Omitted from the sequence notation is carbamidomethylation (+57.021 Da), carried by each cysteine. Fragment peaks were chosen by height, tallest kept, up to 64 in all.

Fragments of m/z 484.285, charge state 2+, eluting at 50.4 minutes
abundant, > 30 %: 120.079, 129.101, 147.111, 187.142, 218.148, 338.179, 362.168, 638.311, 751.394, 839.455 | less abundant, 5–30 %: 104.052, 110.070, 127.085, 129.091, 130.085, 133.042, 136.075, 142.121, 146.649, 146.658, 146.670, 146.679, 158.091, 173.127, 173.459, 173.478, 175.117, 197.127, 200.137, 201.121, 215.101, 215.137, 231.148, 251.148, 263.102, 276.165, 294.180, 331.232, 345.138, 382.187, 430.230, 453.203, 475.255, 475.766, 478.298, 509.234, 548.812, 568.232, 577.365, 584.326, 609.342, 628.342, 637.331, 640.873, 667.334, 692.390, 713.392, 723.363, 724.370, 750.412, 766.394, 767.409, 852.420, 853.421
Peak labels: 129.101 = y1-H2O, 147.111 = y1, 120.079 = imm(F), 839.455 = y7, 362.168 = internal-FDV, 218.148 = y2, 692.390 = y6, 130.085 = y1-NH3, 637.331 = b5, 475.766 = prec-NH3²⁺, 201.121 = y2-NH3, 276.165 = b2, 509.234 = internal-FDVF, 478.298 = y4, 331.232 = y3, 577.365 = y5, 200.137 = y2-H2O, 750.412 = b6
Possible identities:
  KFDVFIAK [high, 99%]
Chemical formula: C48H74N10O11 | Theoretical neutral mass: 966.5539 Da | Matched intensity: 42% | Backbone bonds with an ion: 7 of 7 | Observed mass: 966.555 Da | Stretches of unproven order: none

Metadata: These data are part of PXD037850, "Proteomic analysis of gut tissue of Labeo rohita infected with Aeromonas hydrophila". organism=Labeo rohita. Sample details: material: intestine tissue; treatment: vehicle (PBS injection); time: 48 hours post infection. The proteins were cleaved with trypsin. Acquired on Orbitrap Fusion with HCD.